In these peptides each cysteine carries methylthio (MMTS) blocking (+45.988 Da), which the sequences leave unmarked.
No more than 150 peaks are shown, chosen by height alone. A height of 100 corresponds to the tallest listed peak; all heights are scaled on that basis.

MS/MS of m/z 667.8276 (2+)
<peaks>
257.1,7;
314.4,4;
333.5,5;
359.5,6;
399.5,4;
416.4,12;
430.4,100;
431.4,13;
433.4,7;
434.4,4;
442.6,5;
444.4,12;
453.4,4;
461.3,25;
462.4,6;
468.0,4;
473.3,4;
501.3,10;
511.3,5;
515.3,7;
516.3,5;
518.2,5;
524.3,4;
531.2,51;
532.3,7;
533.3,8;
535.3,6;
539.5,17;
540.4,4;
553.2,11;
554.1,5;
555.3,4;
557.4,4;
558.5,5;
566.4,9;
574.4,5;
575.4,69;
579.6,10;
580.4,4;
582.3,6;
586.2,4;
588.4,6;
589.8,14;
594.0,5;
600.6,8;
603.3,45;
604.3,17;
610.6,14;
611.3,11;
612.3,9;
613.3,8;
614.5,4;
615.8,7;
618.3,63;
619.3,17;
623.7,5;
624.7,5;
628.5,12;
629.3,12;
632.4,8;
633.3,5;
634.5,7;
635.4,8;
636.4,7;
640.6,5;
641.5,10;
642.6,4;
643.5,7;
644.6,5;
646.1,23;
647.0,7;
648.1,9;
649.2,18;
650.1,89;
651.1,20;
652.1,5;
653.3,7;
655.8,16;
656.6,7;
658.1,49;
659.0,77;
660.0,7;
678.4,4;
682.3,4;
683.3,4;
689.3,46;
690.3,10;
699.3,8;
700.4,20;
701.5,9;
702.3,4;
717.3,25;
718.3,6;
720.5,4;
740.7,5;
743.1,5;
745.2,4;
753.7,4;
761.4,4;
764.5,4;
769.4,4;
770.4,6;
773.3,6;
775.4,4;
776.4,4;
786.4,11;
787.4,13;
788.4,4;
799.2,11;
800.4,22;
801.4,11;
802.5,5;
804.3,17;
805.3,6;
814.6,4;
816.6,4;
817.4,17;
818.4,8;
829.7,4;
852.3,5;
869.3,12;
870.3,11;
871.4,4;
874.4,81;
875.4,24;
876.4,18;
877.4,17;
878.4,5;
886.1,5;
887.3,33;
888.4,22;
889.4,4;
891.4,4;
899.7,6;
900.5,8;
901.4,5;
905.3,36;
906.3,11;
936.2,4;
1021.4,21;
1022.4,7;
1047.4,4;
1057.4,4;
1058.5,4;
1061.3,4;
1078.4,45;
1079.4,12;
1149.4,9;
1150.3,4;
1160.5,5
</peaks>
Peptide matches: {"NAAGFGQASTPSAR": "99%"}
Elemental formula: C55H87N19O20 | Calculated monoisotopic mass: 1333.6375 Da | Explained intensity: 51% | From protein: non-specific serine/threonine protein kinase (BEMITA_LOCUS13833, A0A9P0AP93) | Residues: 6835-6848 | Precursor neutral mass: 1333.641 Da | Order not fixed by the main ion series: N1-A2, P11-A13
Fragment assignments: 257.1 -> b3; 430.4 -> y4; 431.4 -> y4 isotope; 461.3 -> b5; 462.4 -> b5 isotope; 501.3 -> b6-NH3; 518.2 -> b6; 531.2 -> y5; 532.3 -> y5 isotope; 575.4 -> y12++; 618.3 -> y6; 619.3 -> y6 isotope; 646.1 -> b7; 647.0 -> b7 isotope; 659.0 -> p-H2O++; 689.3 -> y7; 690.3 -> y7 isotope; 699.3 -> b8-H2O; 717.3 -> b8; 718.3 -> b8 isotope; 786.4 -> b9-H2O; 787.4 -> b9-NH3; 788.4 -> b9-NH3 isotope; 800.4 -> y8-NH3; 801.4 -> y8-NH3 isotope; 804.3 -> b9; 805.3 -> b9 isotope; 817.4 -> y8; 818.4 -> y8 isotope; 874.4 -> y9; 875.4 -> y9 isotope; 887.3 -> b10-H2O; 905.3 -> b10; 906.3 -> b10 isotope; 1021.4 -> y10; 1022.4 -> y10 isotope; 1078.4 -> y11; 1079.4 -> y11 isotope; 1149.4 -> y12; 1150.3 -> y12 isotope; 1160.5 -> b13

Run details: Taxonomy: Bemisia tabaci. Experimental condition: material: whole adult insects; medium: cotton seedlings. Digestion of the proteins employed trypsin. MS used: LTQ Orbitrap Velos. The fragment scans are low resolution (about ±0.5 m/z).